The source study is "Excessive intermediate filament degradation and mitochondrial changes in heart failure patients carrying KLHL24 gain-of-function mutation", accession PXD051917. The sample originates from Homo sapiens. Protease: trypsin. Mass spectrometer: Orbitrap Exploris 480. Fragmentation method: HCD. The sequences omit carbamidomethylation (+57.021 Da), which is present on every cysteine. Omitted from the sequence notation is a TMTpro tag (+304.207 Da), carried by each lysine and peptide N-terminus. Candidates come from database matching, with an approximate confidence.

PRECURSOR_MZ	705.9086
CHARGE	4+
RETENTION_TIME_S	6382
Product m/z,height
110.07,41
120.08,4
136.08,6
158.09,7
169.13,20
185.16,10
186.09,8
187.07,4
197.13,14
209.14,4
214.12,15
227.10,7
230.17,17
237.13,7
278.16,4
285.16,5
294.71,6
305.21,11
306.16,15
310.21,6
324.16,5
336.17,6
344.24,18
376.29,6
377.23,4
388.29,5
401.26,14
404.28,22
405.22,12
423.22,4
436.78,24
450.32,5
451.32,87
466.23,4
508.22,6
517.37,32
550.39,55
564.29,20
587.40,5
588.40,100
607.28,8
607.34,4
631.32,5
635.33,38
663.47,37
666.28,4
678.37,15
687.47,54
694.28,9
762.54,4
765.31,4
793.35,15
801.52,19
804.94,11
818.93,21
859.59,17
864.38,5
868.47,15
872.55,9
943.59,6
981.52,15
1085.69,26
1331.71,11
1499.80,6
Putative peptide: VLAVNAAGESDPAHVPEPVLVK
Confidence in the match: 0.99
Modifications: only the fixed ones
Calculated mass: 2819.6042 Da
Precursor mass error: +0.4 ppm
Explained intensity: 73%
Bonds covered: 16 of 21
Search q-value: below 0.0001
Matched peaks: b_3 at 588.40, y_1 at 451.32, y_2 at 550.39, b_4 at 687.47, H immonium at 110.07, y_3 at 663.47, b_2 at 517.37, y_7 at 1085.69, b_1 at 404.28, b_14²⁺ at 818.93, internal VP-CO at 169.13, b_5 at 801.52, y_5 at 859.59, internal VN at 214.12, b_17²⁺ at 981.52, b_15²⁺ at 868.47, internal PAH at 306.16, internal VP at 197.13, internal PAHV at 405.22, b_11 at 1331.71, intact tag at 305.21, b_6 at 872.55, internal NA at 186.09, internal NA-CO at 158.09, internal PE at 227.10, internal HV at 237.13, internal PVL at 310.21, b_7 at 943.59, a_1 at 376.29, b_13 at 1499.80, internal PAHVPE at 631.32, internal AVN at 285.16, internal PEP at 324.16, internal VPEP at 423.22, internal HV-CO at 209.14, internal GE at 187.07, y_4 at 762.54